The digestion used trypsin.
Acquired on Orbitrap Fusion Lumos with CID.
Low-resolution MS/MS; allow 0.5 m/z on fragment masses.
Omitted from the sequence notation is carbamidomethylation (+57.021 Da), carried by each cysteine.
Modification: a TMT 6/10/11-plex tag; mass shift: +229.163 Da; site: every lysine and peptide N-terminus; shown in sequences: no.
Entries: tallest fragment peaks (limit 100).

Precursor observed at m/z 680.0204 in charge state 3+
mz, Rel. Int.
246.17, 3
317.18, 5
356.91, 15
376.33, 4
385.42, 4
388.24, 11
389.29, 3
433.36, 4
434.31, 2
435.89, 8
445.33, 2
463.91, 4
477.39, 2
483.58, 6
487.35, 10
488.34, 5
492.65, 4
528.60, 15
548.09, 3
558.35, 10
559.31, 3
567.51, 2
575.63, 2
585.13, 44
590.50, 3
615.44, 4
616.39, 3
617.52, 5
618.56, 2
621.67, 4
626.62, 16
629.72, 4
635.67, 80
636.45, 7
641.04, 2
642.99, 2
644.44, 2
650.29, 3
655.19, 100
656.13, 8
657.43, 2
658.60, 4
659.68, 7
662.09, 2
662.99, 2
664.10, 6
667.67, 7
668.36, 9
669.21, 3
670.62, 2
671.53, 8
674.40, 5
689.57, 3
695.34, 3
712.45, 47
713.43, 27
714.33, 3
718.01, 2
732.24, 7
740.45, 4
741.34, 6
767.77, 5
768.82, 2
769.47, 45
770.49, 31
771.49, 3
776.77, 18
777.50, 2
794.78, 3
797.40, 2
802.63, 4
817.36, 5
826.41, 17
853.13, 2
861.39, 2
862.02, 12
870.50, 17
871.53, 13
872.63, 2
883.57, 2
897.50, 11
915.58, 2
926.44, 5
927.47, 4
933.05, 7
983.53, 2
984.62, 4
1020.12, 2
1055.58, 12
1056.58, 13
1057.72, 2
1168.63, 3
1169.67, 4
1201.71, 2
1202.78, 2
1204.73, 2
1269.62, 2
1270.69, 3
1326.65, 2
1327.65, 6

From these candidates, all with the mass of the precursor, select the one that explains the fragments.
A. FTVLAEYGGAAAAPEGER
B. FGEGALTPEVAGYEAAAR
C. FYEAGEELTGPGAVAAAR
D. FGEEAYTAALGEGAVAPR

FYEAGEELTGPGAVAAAR, option C. Matched b and y ions stand at 4 for A, 8 for B, 24 for C and 4 for D.

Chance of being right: 0.99
Marked peaks: 246.17 -> y_2; 317.18 -> y_3; 388.24 -> y_4; 487.35 -> y_5; 558.35 -> y_6; 615.44 -> y_7; 712.45 -> y_8; 356.91 -> y_8(2+); 769.47 -> y_9; 385.42 -> y_9(2+); 870.50 -> y_10; 435.89 -> y_10(2+); 983.53 -> y_11; 740.45 -> b_4; 797.40 -> b_5; 926.44 -> b_6; 1055.58 -> b_7; 1168.63 -> b_8; 585.13 -> b_8(2+); 1269.62 -> b_9; 635.67 -> b_9(2+); 1326.65 -> b_10; 776.77 -> b_13(2+); 826.41 -> b_14(2+); 626.62 -> b_9-18(2+); 655.19 -> b_10-18(2+); 389.29 -> y_4+i; 559.31 -> y_6+i; 713.43 -> y_8+i; 927.47 -> b_6+i